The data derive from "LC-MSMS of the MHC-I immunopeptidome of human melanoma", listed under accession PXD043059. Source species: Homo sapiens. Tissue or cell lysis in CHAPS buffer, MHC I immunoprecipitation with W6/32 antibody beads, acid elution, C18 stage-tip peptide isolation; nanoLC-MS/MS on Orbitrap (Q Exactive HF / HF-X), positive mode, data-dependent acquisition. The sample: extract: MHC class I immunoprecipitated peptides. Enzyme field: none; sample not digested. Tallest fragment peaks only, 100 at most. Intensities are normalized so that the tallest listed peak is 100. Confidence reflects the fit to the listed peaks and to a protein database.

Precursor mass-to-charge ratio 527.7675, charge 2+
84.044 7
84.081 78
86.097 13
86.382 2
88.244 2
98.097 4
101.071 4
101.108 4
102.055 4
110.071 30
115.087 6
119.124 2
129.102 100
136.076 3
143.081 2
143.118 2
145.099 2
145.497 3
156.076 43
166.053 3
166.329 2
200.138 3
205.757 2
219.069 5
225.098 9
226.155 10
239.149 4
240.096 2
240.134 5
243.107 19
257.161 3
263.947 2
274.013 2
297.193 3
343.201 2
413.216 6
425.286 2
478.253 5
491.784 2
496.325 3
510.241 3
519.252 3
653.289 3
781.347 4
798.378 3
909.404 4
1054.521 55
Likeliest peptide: KQQQEGLSH
Confidence: 99%
Mods: none
Elemental formula: C43H71N15O16
Theoretical neutral mass: 1053.5203 Da
Error: +0.1 ppm
Matched intensity: 63%
From protein: Nucleoporin p54 (NUP54, Q7Z3B4)
Assigned peaks: 84.04 Imm-E-18 | 84.08 Imm-K-17 | 86.10 Imm-L/I | 101.07 Imm-Q | 101.11 a1 | 102.06 Imm-E | 110.07 Imm-H | 156.08 y1 | 225.10 y2-18 | 239.15 b2-18 | 240.13 b2-17 | 243.11 y2 | 257.16 b2 | 413.22 y4 | 519.25 parent-17^2+ | 653.29 y6-17 | 781.35 y7-17 | 798.38 y7 | 909.40 y8-17 | 1054.52 parent